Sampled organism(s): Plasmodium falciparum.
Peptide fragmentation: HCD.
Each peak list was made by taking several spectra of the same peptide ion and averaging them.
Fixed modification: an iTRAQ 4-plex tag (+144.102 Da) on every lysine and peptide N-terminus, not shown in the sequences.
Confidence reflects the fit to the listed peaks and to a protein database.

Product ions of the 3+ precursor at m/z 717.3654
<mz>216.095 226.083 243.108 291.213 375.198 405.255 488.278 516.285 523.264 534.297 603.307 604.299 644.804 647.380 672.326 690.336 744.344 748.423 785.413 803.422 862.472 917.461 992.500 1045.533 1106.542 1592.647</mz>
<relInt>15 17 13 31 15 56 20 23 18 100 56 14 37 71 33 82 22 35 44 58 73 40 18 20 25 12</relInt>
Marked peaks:
* 291.213 = y1
* 405.255 = y2
* 534.297 = y3
* 647.380 = y4
* 748.423 = y5
* 862.472 = y6
* 375.198 = b2
* 488.278 = b3
* 603.307 = b4
* 690.336 = b5
* 803.422 = b6
* 917.461 = b7
* 1045.533 = b8
* 516.285 = y3-18
* 672.326 = b5-18
* 785.413 = b6-18
* 216.095 = internal NT
* 243.108 = internal NQ
Peptide call: TELDSLNQNENTIENK
Confidence in the match: 99%
Close rivals: none
PTMs: only the fixed ones; Theoretical neutral mass: 2149.0742 Da; Intensity explained: 83%